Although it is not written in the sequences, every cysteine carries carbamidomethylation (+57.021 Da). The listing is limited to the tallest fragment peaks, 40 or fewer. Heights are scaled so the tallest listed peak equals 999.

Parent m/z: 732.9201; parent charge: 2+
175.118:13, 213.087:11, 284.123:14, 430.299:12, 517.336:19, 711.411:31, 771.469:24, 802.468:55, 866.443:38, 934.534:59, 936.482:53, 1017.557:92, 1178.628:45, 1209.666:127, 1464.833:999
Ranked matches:
1. VRQFYTAPTLLR | 90%
Mods: none
Monoisotopic mass: 1463.8249 Da
Precursor mass error: +0.5 ppm
Matched intensity: 79%
Backbone bonds with an ion: 5 of 11
Taxon: Chlamydomonas reinhardtii
Neutral mass: 1463.826 Da
Matched peaks:
175.118:13 y1, 213.087:11 none, 284.123:14 none, 430.299:12 none, 517.336:19 none, 711.411:31 none, 771.469:24 y7, 802.468:55 none, 866.443:38 b7, 934.534:59 y8, 936.482:53 none, 1017.557:92 none, 1178.628:45 none, 1209.666:127 y10, 1464.833:999 prec
Probably mixed in: APDYSQGEVSGLLK, 2+, precursor 732.37. Ions: 284.123 [b3], 430.299 [y4], 517.336 [y5], 802.468 [y8], 1017.557 [y10]

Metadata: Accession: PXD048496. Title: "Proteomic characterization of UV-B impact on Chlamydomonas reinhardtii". Organism(s): Chlamydomonas reinhardtii. Recorded for this sample: material: cells, membrane-enriched pellet; treatment: control (UV-B blocked); time: 16 h; medium: High Salt Medium. Digestion: trypsin. Instrument: Q Exactive HF.